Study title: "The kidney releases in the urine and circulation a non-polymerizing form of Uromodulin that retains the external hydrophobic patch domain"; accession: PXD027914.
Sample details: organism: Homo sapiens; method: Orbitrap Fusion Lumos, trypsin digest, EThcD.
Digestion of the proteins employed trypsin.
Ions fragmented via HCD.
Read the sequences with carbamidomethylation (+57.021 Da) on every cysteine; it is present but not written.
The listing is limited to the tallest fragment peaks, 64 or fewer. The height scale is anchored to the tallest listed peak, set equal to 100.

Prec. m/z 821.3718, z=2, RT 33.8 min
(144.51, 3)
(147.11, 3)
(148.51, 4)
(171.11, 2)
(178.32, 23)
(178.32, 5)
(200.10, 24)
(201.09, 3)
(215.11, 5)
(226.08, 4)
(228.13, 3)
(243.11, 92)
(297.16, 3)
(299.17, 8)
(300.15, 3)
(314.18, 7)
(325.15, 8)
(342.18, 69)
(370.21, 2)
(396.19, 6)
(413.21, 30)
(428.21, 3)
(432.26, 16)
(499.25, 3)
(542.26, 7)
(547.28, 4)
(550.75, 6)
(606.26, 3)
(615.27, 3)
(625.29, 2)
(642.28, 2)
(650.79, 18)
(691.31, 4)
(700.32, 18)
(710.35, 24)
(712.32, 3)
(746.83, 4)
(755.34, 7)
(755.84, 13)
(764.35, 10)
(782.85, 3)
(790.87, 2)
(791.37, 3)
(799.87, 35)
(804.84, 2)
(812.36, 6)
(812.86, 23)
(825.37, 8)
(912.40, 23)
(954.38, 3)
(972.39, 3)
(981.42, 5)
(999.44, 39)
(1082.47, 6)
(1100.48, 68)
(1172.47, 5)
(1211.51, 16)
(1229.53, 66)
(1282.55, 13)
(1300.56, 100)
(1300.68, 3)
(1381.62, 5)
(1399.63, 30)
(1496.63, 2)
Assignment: QQVADTSSDYDREK
Confidence: confident, 98%
Modified residues: none; Calculated mass: 1640.7278 Da; Precursor mass error: +0.8 ppm; Explained intensity: 27%; Cleavages seen: 8 of 13; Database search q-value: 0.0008; Precursor neutral mass: 1640.729 Da
What each peak is: 1100.48 y9, 999.44 y8, 710.35 y5, 812.86 prec-NH3(2+), 912.40 y7, 432.26 y3, 299.17 int QVA, 825.37 y6, 542.26 b5, 1082.47 y9-H2O, 550.75 y9(2+), 812.36 prec-H2O(2+), 981.42 y8-H2O, 547.28 y4, 147.11 y1, 712.32 b7-H2O, 625.29 b6-H2O